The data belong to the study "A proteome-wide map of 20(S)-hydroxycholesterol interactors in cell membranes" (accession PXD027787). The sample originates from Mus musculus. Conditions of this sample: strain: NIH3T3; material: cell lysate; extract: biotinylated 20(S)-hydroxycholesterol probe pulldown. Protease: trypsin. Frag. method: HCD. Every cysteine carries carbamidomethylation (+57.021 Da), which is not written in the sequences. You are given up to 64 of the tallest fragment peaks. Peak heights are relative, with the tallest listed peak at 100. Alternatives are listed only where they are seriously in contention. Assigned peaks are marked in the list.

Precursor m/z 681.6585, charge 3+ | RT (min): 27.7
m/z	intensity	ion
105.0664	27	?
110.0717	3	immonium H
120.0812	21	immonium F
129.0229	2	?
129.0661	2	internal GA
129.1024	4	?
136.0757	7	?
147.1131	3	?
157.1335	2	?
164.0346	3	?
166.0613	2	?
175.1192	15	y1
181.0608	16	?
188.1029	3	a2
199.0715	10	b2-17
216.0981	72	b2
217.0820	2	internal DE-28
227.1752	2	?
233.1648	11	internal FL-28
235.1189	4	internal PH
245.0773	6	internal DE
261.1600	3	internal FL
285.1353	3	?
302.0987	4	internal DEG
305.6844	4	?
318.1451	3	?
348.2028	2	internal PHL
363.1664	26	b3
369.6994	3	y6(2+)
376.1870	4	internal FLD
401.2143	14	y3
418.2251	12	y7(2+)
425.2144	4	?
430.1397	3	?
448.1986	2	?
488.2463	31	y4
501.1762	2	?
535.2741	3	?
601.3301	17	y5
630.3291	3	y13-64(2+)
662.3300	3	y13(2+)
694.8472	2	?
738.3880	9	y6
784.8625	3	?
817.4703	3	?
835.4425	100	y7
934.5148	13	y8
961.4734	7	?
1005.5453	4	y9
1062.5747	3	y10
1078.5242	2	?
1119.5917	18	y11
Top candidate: SQFLDEGM(+15.99)GGAVPHLSPER (confidence 99%)
Calculated monoisotopic mass: 2041.9527 Da
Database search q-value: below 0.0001
Order not shown by the fragments: S1-Q2, L4-E6, G7-M8, P17-E18